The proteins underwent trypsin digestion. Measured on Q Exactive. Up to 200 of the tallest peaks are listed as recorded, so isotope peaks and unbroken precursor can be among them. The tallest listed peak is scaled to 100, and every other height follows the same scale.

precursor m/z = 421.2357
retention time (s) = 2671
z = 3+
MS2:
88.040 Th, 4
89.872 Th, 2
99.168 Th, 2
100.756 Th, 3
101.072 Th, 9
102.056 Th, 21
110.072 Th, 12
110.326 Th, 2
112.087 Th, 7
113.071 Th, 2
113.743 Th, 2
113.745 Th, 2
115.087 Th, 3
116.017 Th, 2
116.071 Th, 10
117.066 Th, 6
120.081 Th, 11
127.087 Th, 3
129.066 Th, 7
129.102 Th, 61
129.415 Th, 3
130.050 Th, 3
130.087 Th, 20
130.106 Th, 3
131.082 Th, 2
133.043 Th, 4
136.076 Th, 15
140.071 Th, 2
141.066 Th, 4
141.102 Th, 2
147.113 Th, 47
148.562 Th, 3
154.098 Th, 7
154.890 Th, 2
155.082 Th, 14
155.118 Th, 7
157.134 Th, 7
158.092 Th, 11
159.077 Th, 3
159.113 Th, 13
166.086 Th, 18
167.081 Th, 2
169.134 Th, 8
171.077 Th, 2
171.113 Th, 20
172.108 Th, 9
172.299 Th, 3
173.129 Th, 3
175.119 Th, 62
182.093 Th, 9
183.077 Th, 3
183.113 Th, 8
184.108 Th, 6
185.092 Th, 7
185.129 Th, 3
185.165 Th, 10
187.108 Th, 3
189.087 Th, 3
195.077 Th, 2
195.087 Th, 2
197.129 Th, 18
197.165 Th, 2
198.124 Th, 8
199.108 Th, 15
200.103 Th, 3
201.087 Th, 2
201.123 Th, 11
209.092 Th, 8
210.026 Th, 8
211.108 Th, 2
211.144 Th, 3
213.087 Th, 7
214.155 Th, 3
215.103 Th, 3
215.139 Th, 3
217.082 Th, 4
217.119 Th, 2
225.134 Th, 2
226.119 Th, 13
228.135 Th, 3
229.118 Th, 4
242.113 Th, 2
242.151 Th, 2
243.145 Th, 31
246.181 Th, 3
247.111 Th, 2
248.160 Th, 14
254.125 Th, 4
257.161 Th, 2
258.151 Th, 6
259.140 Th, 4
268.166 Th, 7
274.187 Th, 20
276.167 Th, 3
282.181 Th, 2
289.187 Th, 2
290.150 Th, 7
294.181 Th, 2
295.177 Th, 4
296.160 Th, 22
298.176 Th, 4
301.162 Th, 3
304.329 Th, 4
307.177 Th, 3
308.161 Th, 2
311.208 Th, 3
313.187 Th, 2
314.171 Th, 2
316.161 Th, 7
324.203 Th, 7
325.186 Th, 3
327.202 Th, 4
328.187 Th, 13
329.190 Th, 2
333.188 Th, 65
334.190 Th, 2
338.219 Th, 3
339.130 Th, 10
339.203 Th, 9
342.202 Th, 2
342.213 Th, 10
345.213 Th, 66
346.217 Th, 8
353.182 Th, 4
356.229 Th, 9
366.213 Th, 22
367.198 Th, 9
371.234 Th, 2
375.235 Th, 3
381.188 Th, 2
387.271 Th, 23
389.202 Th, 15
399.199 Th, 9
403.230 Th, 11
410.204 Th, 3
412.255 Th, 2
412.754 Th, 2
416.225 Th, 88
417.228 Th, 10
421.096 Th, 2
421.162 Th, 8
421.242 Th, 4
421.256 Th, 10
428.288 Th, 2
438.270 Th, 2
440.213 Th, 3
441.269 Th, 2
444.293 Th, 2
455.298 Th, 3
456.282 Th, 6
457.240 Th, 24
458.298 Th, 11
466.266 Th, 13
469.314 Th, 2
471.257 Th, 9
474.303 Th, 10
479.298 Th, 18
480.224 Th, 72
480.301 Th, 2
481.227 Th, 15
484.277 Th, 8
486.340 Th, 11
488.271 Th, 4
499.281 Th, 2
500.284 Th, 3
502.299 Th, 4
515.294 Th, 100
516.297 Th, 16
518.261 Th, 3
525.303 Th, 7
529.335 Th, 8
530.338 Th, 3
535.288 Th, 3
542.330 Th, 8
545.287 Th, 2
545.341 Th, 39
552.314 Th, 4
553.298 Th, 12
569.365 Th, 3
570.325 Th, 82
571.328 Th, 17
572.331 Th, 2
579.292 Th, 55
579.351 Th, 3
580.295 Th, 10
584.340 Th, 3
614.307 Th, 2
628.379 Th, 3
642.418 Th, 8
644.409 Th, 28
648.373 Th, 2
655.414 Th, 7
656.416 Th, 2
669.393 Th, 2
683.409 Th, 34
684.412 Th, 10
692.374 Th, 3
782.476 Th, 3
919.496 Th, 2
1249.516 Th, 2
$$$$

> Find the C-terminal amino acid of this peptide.
Residue: arginine (R).

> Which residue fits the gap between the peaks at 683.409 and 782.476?
For a gap of 99.067, the match is valine (V), with residue mass 99.068.

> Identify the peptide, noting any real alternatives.
NKVDLIVM[Oxidation]GTR (prob. 99%)

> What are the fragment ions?
88.040	imm D
112.087	imm R-NH3
113.071	b2-H2O^2
158.092	y1-NH3
175.119	y1
225.134	b2-H2O
226.119	b2-NH3
243.145	b2
258.151	y5-CH4SO^2
259.140	y2-NH3
276.167	y2
290.150	y5^2
316.161	y3-NH3
324.203	b3-H2O
325.186	b3-NH3
328.187	internal VDL
329.190	internal VDL isotope
333.188	y3
334.190	y3 isotope
342.202	internal DLI
342.213	b3
371.234	y7-CH4SO^2
403.230	y7^2
416.225	y4-CH4SO
417.228	y4-CH4SO isotope
440.213	b4-NH3
441.269	internal VDLI
456.282	internal KVDL
457.240	b4
480.224	y4
481.227	y4 isotope
515.294	y5-CH4SO
516.297	y5-CH4SO isotope
535.288	b10-H2O^2
542.330	a5
552.314	b5-H2O
553.298	b5-NH3
570.325	b5
571.328	b5 isotope
572.331	b5 2nd isotope
579.292	y5
580.295	y5 isotope
628.379	y6-CH4SO
655.414	a6
656.416	a6 isotope
683.409	b6
684.412	b6 isotope
692.374	y6
782.476	b7

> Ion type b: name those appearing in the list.
b2, b3, b4, b5, b6 and b7.

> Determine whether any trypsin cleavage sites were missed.
1 (after K2).

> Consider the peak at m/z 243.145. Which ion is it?
Peak at m/z 243.145, assigned b2: the first 2 residues (NK), charge 1+.